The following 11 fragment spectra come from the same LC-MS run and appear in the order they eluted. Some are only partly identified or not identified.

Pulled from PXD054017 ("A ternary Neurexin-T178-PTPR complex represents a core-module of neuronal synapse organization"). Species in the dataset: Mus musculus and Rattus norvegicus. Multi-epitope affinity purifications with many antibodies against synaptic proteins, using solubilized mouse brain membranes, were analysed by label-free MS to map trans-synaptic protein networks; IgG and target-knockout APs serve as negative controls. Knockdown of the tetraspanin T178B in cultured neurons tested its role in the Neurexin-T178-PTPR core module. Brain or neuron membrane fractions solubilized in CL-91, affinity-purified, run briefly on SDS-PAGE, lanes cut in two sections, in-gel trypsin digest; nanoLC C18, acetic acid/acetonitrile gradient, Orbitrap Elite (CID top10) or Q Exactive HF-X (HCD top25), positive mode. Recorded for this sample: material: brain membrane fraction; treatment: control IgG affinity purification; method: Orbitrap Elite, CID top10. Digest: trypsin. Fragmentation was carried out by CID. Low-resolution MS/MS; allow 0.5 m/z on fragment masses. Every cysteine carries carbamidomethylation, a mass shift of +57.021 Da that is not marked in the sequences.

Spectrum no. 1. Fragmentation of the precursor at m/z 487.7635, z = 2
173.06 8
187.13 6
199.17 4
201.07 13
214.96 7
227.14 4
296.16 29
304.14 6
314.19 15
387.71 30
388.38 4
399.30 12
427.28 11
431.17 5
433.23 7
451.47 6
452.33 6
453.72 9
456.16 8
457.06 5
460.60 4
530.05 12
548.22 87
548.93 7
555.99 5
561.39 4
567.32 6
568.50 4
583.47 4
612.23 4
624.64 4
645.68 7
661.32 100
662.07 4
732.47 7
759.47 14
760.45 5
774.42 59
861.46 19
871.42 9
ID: LSILS(fo)EER, probability 90%
Matched intensity: 71%
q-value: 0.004
Order not shown by the fragments: E7-R8
Peaks accounted for:
a2 173.06
b2 201.07
b3-H2O 296.16
y2 304.14
b3 314.19
y6++ 387.71
a4 399.30
b4 427.28
y7++ 431.17
y3 433.23
y4 548.22
y5 661.32
y6 774.42
y7 861.46

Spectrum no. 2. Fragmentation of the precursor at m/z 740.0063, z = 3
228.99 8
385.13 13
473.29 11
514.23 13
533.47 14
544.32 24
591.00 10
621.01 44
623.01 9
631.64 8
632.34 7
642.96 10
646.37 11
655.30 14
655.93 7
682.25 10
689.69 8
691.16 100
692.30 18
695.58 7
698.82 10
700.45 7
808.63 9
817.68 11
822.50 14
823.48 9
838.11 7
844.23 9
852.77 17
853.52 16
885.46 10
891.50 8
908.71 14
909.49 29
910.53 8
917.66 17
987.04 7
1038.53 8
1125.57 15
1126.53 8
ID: CLQ(-nh3)EAENKHSESMFALQGR, probability 65%; alternatively CLQEAEN(-nh3)KHSESMFALQGR, probability 10%; alternatively other, probability 25%
Peaks accounted for (top candidate):
b3 385.13
y4 473.29
b4 514.23
y5 544.32
b10++ 591.00
y11-H2O++ 623.01
y11++ 631.64
b11-H2O++ 646.37
b11++ 655.30
b18+++ 682.25
b12-H2O++ 689.69
y6 691.16
y6 isotope 692.30
b12++ 698.82
y14-H2O++ 808.63
y14++ 817.68
y7 822.50
y7 isotope 823.48
b14++ 838.11
y15++ 852.77
y8-H2O 891.50
y8 909.49
y8 isotope 910.53
y16++ 917.66
y9 1038.53
y10 1125.57
y10 isotope 1126.53

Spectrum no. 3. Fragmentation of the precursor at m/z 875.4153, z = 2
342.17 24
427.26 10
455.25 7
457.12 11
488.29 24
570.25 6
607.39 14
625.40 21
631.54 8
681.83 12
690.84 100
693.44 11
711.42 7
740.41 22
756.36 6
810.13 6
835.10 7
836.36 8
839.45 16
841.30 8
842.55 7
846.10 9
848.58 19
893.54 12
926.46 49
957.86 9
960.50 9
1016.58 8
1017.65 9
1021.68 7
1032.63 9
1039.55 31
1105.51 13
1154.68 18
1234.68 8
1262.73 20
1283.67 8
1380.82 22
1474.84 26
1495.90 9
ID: (fo)-LLDPEDISVDHPDEK, probability 80%; alternatively other, probability 20%
Peaks accounted for:
a3 342.17
y4 488.29
y5-H2O 607.39
y5 625.40
y12++ 690.84
b6-H2O 693.44
b6 711.42
y6 740.41
y7 839.45
b8-H2O 893.54
y8 926.46
y9-H2O 1021.68
y9 1039.55
y10 1154.68
a11 1234.68
b11 1262.73
y11 1283.67
y12 1380.82
b13 1474.84
y13 1495.90

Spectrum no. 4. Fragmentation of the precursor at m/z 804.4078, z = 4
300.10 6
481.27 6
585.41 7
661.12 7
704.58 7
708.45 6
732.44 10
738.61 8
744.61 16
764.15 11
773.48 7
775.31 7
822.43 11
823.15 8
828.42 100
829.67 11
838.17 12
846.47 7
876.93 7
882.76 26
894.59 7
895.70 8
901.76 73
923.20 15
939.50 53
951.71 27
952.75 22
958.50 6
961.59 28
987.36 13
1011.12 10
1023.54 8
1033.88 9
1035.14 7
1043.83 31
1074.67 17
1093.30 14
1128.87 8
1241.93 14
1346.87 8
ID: SPDVLGYPEAVLQN(deam)SRPPSEEPIHQLQGR, probability 45%; alternatively SPDVLGYPEAVLQ(deam)NSRPPSEEPIHQLQGR, probability 35%; alternatively other, probability 20%
Peaks accounted for (top candidate):
b3 300.10
a7 704.58
b7 732.44
y6 738.61
y13++ 744.61
y14++ 822.43
b9 958.50
b18++ 961.59
y27+++ 1011.12
b11 1128.87
b12 1241.93

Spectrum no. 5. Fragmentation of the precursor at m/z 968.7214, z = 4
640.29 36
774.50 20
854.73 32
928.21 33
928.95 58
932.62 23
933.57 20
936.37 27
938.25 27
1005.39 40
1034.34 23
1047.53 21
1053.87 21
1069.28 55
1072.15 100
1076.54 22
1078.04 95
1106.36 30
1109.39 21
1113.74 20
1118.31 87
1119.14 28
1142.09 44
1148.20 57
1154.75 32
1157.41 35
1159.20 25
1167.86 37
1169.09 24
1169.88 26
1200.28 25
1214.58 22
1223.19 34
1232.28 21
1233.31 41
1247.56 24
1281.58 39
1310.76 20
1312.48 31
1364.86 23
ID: VTTGAPIPCGADAVVQVEDTELIRESDDGTEELEVR picked at isotope +1, probability 65%; alternatively VTTGAPIPCGADAVVQ(deam)VEDTELIRESDDGTEELEVR, probability 10%; alternatively VTTGAPIPCGADAVVQVEDTELIR(cit)ESDDGTEELEVR, probability 10%; alternatively other, probability 15%
Peaks accounted for (top candidate):
b7 640.29
y6 774.50
y22+++ 854.73
b10-H2O 936.37
y9 1047.53
y18++ 1053.87
y29+++ 1078.04
y19++ 1118.31
y31+++ 1148.20
y20++ 1167.86
b24++ 1247.56
y22++ 1281.58
b14 1310.76

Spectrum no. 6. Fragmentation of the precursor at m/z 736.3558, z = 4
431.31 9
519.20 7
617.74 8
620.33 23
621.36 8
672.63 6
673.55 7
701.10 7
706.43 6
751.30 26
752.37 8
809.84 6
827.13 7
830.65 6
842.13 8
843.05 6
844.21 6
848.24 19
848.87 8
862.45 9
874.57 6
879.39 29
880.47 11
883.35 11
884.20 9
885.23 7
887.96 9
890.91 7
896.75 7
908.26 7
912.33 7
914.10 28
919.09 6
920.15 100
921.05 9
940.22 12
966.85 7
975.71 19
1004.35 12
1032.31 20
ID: ALSQDDQDDIHLKLEDIIQMTDCPK picked at isotope +1, probability 90%
Matched intensity: 55%
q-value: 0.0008
Order not shown by the fragments: A1-L2, S3-Q4, D5-D16, D22-K25
Peaks accounted for:
y4 519.20
y5 620.33
y5 isotope 621.36
y6 751.30
y6 isotope 752.37
y21+++ 848.24
y7-NH3 862.45
y7 879.39
y7 isotope 880.47
b16++ 919.09
y23+++ 920.15
b17++ 975.71
b18++ 1032.31

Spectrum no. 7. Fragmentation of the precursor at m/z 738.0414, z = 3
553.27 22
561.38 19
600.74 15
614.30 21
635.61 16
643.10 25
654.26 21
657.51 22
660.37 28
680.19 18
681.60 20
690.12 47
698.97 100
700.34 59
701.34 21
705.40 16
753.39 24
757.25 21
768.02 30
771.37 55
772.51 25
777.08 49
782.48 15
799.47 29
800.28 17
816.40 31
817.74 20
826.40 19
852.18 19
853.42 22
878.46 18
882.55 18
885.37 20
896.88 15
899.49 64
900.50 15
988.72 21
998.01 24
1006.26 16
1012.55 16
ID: FANS(fo)LVGVQQQLQAFNTYR, probability 45%; alternatively (fo)-FANSLVGVQQQLQAFNTYR, probability 35%; alternatively other, probability 20%
Peaks accounted for (top candidate):
y4 553.27
b11++ 600.74
b12++ 657.51
b6 660.37
y11++ 698.97
y5 700.34
y5 isotope 701.34
y6-H2O 753.39
y6 771.37
y6 isotope 772.51
y13++ 777.08
b8 816.40
y14++ 826.40
y7 899.49
y7 isotope 900.50
y8 1012.55

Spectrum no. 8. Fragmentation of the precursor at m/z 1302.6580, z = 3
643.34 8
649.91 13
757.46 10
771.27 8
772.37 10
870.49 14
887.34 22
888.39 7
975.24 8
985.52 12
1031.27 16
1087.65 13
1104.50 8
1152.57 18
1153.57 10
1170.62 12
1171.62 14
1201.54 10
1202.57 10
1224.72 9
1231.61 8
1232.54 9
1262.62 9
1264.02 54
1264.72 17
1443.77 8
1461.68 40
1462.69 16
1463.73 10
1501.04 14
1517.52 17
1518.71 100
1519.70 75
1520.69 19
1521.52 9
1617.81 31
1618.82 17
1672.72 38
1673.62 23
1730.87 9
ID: DPYGKPVDIWACGVILYILLVGYPPFWDEDQHK picked at isotope +2, probability 90%
Matched intensity: 67%
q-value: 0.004
Order not shown by the fragments: Y3-K5, P6-V7, D8-I9, A11-I18, F26-W27, D28-K33
Peaks accounted for:
y10++ 649.91
b7 757.46
y6 771.27
b9 985.52
b18++ 1031.27
b19++ 1087.65
y8 1104.50
b10 1171.62
y9 1201.54
b11-H2O 1224.72
y31+++ 1231.61
y32+++ 1264.02
y11-H2O 1443.77
y11 1461.68
y11 isotope 1462.69
y12 1518.71
y12 isotope 1519.70
y13 1617.81
y13 isotope 1618.82
y28++ 1672.72
y14 1730.87

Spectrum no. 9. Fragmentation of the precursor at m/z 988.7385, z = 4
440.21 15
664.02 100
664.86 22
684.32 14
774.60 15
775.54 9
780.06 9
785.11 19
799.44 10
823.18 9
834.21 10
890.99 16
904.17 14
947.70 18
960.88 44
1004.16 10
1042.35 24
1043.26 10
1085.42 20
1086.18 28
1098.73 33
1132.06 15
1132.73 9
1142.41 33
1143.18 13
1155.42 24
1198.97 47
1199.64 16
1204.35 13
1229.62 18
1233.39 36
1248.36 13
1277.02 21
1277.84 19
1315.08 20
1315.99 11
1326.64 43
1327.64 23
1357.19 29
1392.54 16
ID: DPYGKPVDMWACGVILYILLVGYPPFWDEDQHR picked at isotope +2, probability 60%; alternatively other, probability 40%
Peaks accounted for:
y3 440.21
y10++ 664.02
y5 684.32
y6 799.44
y8 1132.73
y9 1229.62
y10 1326.64
y10 isotope 1327.64

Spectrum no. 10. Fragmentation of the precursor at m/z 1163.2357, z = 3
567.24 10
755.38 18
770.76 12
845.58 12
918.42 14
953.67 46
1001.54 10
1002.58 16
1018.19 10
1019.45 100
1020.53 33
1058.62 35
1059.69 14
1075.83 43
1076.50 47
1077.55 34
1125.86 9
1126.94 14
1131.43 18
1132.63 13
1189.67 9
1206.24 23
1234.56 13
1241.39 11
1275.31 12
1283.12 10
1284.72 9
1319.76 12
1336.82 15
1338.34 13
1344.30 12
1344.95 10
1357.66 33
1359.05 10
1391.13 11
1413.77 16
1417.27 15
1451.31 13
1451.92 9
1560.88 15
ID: LVGN(deam)NCDFVPDITLMSFILFLGTYTSSMAMK picked at isotope +1, probability 45%; alternatively LVGNN(deam)CDFVPDITLMSFILFLGTYTSSMAMK picked at isotope +1, probability 45%; alternatively other, probability 10%
Peaks accounted for (top candidate):
y5 567.24
y7 755.38
y8 918.42
y9-H2O 1001.54
y9 1019.45
b19++ 1075.83
y10 1076.50
y10 isotope 1077.55
y11 1189.67
b21++ 1206.24
b22++ or y22++ 1234.56
y24++ or b24-H2O++ 1357.66
b25++ 1417.27
b26-H2O++ 1451.92
b28-H2O++ 1560.88

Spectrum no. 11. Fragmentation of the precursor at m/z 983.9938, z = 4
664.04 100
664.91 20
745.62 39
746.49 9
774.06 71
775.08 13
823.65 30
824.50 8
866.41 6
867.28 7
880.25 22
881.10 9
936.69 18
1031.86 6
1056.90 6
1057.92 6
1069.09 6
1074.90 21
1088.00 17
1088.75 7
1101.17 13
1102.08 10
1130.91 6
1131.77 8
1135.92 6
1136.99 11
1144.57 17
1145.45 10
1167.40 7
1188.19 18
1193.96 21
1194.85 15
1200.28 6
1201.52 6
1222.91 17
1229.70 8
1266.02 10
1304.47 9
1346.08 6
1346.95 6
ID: no reliable match